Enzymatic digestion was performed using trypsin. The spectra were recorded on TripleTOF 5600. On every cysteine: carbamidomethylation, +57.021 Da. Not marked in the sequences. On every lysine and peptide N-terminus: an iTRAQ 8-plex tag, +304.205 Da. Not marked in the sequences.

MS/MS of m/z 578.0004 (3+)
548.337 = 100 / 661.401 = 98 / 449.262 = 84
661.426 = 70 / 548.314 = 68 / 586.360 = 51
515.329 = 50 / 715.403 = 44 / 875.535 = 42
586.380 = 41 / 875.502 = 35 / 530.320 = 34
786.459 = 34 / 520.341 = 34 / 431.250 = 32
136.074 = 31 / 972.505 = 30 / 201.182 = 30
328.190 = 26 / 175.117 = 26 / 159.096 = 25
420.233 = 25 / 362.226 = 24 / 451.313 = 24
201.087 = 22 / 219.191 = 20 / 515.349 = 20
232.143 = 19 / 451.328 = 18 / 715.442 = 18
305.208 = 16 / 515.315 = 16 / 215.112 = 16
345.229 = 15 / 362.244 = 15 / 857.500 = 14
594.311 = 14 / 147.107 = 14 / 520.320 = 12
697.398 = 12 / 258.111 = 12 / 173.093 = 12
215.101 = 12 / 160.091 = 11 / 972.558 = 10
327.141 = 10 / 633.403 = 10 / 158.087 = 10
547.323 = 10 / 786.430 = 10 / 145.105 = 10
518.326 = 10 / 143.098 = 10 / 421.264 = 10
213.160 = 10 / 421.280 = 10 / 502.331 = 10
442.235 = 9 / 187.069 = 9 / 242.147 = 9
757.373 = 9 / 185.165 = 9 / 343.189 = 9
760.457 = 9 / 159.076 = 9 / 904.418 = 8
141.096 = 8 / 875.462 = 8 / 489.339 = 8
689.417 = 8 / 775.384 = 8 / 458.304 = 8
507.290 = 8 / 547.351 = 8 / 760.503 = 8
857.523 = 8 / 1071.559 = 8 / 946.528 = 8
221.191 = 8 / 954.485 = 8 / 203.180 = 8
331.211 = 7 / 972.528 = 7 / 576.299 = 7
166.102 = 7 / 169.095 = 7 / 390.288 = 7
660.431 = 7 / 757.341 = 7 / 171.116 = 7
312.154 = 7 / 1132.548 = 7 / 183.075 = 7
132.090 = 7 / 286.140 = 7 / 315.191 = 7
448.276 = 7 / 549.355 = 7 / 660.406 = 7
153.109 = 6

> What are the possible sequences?
GSVLVDAAEAGLLGR
Chance of being right: 99%

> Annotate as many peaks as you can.
159.08 int(DA-CO), 175.12 y1, 183.08 int(AE-H2O), 185.17 int(VL-CO), 187.07 int(DA), 201.09 int(AE), 213.16 int(VL), 215.10 int(VD), 215.11 y2-NH3, 232.14 y2, 242.15 int(AGL), 286.14 int(VDA), 328.19 y3-NH3, 345.23 y3, 362.23 b1, 420.23 y9-H2O++, 421.26 a2, 431.25 b2-H2O, 449.26 b2, 458.30 y4, 515.33 y5, 520.34 a3, 530.32 b3-H2O, 548.34 b3, 586.36 y6, 661.43 b4, 697.40 y7-H2O, 715.40 y7, 786.46 y8, 857.50 y9, 875.50 b6, 946.53 b7, 954.49 y10-H2O, 972.51 y10, 1071.56 y11

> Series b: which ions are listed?
b1, b2, b3, b4, b6 and b7.